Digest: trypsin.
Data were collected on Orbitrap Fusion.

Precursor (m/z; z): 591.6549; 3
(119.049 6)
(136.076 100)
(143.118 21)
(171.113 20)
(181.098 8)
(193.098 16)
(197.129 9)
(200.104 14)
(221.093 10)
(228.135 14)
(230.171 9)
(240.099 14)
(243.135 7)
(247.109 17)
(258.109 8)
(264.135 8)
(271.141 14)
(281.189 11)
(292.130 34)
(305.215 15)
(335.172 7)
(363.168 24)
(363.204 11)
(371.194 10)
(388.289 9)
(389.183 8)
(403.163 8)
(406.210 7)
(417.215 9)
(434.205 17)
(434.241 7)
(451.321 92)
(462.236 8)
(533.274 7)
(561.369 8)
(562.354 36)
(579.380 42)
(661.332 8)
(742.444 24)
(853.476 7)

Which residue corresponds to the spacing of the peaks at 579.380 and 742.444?
The spacing of 163.064 matches tyrosine (Y), whose residue mass is 163.063.

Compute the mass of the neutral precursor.
Mass (neutral) 1771.943 Da, computed as (m/z − 1.00728) × 3.

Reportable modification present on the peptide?
Yes. What should be reported: a TMTpro tag on K13.

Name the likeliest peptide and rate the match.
{"VAGYAAQLEQYQK[+304.2071]": "99%"}

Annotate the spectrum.
immonium Y 136.076, y1 451.321, y2 579.380, y2-NH3 562.354, QY internal 292.130, AGYA internal 363.168, y3 742.444, a2 143.118, b2 171.113, YAAQ internal 434.205, GY-CO internal 193.098, tag ion 305.215, AQ internal 200.104, b3 228.135, AAQ internal 271.141, EQ-H2O internal 240.099, QLE internal 371.194, GY internal 221.093, QY-CO internal 264.135, EQ internal 258.109, b5 462.236, b7 661.332, y2-H2O 561.369, b6 533.274, LE internal 243.135, y4-NH3 853.476, a5 434.241

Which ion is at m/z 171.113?
What appears at m/z 171.113 is b2, namely the first 2 residues (VA), charge 1+.

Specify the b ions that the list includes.
b2, b3, b5, b6 and b7.